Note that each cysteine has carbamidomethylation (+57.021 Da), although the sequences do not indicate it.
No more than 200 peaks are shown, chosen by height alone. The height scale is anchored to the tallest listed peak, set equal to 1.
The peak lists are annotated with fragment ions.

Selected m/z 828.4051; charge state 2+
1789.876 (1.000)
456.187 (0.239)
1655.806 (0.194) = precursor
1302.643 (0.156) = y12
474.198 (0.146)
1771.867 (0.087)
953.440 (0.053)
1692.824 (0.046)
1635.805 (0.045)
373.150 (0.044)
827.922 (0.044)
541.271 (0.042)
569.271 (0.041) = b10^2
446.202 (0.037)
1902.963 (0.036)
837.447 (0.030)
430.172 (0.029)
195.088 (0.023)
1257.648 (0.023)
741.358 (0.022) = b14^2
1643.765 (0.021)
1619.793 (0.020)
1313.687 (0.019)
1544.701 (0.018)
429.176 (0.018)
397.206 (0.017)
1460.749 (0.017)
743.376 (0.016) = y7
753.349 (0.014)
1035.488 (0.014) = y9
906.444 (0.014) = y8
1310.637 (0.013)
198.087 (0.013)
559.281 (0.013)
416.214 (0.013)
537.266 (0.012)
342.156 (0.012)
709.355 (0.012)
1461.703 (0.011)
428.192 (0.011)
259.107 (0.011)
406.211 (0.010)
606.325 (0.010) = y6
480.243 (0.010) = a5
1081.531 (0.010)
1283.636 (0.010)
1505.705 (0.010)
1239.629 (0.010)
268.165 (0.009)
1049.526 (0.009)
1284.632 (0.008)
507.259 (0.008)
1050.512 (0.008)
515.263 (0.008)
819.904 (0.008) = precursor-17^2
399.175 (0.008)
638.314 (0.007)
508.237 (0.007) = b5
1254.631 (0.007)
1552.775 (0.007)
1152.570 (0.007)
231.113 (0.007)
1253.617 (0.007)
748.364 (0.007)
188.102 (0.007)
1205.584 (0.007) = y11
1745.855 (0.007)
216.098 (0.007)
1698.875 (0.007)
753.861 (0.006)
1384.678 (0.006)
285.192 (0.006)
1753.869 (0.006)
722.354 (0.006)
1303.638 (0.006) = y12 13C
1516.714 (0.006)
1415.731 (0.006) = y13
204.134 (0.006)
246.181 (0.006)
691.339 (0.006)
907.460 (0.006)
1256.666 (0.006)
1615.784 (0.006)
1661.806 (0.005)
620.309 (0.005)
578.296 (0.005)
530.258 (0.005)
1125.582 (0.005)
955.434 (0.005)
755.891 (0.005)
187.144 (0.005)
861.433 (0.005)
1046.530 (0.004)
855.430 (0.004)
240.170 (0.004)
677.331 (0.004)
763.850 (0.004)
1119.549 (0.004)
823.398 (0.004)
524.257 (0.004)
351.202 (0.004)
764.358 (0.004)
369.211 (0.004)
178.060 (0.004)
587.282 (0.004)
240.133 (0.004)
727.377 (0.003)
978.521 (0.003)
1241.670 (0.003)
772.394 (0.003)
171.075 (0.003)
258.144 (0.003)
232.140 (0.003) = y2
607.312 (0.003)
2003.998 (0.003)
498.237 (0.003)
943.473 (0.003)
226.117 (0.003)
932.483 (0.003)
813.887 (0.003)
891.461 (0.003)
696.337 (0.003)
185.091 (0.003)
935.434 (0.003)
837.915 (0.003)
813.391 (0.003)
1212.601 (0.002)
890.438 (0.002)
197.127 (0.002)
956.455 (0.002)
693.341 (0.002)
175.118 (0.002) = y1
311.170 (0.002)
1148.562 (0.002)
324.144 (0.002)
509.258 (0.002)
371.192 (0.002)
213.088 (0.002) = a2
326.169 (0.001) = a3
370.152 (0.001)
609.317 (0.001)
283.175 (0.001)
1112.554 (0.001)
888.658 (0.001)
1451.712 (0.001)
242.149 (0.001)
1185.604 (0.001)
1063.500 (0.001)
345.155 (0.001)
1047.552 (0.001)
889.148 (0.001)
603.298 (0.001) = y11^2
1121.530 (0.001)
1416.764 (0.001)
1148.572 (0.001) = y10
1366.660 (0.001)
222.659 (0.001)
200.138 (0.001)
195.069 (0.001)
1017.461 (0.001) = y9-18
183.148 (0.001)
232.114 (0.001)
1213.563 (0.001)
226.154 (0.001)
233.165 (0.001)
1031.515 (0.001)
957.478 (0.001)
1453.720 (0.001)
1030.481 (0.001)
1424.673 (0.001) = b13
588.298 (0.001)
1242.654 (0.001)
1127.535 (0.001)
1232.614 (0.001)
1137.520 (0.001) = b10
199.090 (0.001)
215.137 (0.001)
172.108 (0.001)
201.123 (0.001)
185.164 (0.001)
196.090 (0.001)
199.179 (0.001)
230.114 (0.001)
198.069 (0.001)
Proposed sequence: (-17.03)-QEIPGLEYHSSTVGR
Confidence: 0.90
Modified residues: cyclisation to pyroglutamate on the N-terminus | Formula: C72H110N20O25 | Calculated monoisotopic mass: 1654.7951 Da | Intensity explained: 16% | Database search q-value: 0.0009 | Protein: Sec1 family domain-containing protein MIP3 (MIP3, F4IP69) | Protein positions: 746-760 | Neutral mass: 1654.796 Da | Order not shown by the fragments: Q1-E2, S11-V13

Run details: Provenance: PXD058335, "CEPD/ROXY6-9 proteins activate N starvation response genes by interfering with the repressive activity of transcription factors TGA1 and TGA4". Sample origin: Arabidopsis thaliana. Recorded for this sample: strain: Col-0; material: root; treatment: biotin 150 µM, 1 h; extract: streptavidin pull-down of biotinylated proteins. Proteins were cut into peptides with trypsin. The mass spectrometer used for acquisition was Q Exactive HF. Where isotope peaks gave a fragment's charge, it was converted to its singly charged m/z.